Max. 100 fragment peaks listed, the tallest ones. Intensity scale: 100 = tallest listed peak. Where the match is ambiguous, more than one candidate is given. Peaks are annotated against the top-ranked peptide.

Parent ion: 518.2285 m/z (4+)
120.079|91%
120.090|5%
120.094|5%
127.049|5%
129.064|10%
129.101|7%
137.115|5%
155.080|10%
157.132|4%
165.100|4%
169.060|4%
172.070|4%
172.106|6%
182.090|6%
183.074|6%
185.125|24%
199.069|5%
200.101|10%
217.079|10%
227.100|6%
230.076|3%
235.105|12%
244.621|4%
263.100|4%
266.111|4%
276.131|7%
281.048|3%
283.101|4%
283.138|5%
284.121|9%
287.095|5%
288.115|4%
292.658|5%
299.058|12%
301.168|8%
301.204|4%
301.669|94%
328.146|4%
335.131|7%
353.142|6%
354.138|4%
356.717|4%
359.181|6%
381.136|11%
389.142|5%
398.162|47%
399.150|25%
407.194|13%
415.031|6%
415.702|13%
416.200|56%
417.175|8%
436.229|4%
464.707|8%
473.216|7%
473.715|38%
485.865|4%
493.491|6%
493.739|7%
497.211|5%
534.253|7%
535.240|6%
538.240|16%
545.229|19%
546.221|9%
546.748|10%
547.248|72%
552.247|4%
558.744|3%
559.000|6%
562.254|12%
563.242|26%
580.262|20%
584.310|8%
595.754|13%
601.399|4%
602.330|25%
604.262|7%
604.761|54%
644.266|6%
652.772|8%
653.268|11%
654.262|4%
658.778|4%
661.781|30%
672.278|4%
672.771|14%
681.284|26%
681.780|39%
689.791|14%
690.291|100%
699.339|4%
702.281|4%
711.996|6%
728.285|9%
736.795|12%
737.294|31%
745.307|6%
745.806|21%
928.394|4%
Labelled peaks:
* 120.079 = imm F
* 172.070 = int(GN)
* 172.106 = a2
* 182.090 = b2-H2O
* 183.074 = b2-NH3
* 185.125 = y1
* 199.069 = int(TD-H2O)
* 200.101 = b2
* 217.079 = int(TD)
* 230.076 = int(ND)
* 235.105 = int(DF-CO)
* 263.100 = int(DF)
* 276.131 = int(FQ)
* 283.138 = b3-H2O
* 284.121 = b3-NH3
* 287.095 = int(GND)
* 288.115 = int(ATD)
* 301.669 = y4 2+
* 359.181 = y5 2+
* 398.162 = b4-H2O
* 399.150 = b4-NH3
* 407.194 = y6-H2O 2+
* 416.200 = y6 2+
* 464.707 = y7-H2O 2+
* 473.715 = y7 2+
* 535.240 = a5
* 538.240 = y8-H2O 2+
* 545.229 = b5-H2O
* 547.248 = y8 2+
* 563.242 = b5
* 595.754 = y9-H2O 2+
* 602.330 = y4
* 604.761 = y9 2+
* 652.772 = y10-H2O 2+
* 653.268 = y10-NH3 2+
* 661.781 = y10 2+
* 681.284 = y11-H2O 2+
* 681.780 = y11-NH3 2+
* 690.291 = y11 2+
* 699.339 = y5-H2O
* 745.806 = y12-NH3 2+
First choice: QATDFQGNDFDNDHNR[Label:13C(6)15N(4)]R[Label:13C(6)15N(4)]
Probability: 0.99
Mods: a heavy SILAC label on R16 and a heavy SILAC label on R17
Elemental formula: C71[13C]12H120N22[15N]8O32
Bonds covered: 11 of 16
Taxon: Homo sapiens
Measured neutral mass: 2068.885 Da

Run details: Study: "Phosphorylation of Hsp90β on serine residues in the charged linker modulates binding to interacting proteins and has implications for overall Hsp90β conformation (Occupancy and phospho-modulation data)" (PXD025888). Sample from Homo sapiens. Spectra were acquired on Orbitrap Fusion.